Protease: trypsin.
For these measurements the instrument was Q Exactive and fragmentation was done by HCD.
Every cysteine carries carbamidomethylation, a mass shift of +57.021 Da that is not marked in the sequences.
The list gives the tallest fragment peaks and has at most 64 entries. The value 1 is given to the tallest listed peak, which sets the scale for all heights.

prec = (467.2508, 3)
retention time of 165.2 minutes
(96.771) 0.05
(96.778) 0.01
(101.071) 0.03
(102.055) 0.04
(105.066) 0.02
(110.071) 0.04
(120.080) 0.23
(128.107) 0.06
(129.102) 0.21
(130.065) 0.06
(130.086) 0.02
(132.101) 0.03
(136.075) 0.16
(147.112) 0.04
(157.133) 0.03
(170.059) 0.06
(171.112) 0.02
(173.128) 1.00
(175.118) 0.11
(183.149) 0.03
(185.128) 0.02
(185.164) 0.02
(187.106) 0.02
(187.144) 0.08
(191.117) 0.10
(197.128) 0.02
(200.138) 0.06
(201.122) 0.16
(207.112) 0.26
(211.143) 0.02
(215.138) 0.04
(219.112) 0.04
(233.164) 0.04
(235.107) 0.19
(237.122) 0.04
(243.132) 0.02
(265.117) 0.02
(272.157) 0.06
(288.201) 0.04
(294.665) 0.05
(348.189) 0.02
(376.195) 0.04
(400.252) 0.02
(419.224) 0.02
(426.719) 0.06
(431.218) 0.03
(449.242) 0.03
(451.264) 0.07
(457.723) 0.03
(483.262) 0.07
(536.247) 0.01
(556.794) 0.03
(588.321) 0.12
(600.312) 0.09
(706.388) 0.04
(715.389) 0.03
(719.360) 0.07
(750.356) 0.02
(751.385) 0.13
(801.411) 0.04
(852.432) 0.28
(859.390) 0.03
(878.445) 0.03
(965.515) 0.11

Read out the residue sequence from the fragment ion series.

The precursor ion (m/z 467.2508, charge 3+) has a neutral mass of 1398.731 Da.

Series: y; read from: C-terminus; start: water plus a proton (19.018):
y1 175.118: +156.100 = R
y2 288.201: +113.083 = L/I
y3 451.264: +163.063 = Y
y4 588.321: +137.057 = H
y5 751.385: +163.064 = Y
y6 852.432: +101.047 = T
y7 965.515: +113.083 = L/I
From the final y ion to the full peptide (MH+): 434.22 = a gap (residues unknown)

From these steps alone: [gap 434.22]LTYHYLR. L = Leu or Ile.

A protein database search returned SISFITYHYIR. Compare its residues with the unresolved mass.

The gap of 434.22 is SISF, calculated 434.217.
Calculated mass 1398.730 Da; observed 1398.731 Da.

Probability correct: 99%
Peak labels: Imm-H (110.071), Imm-F (120.080), Imm-Y (136.075), a2 (173.128), y1 (175.118), internal IT-CO (187.144), internal IT-H2O (197.128), b2 (201.122), internal SF-CO (207.112), internal IT (215.138), internal SF (235.107), internal TY-CO (237.122), internal TY (265.117), y2 (288.201), y4++ (294.665), internal ISF (348.189), y5++ (376.195), y6++ (426.719), y3 (451.264), y7++ (483.262), y8++ (556.794), y4 (588.321), y9++ (600.312), y5 (751.385), y6 (852.432), y7 (965.515)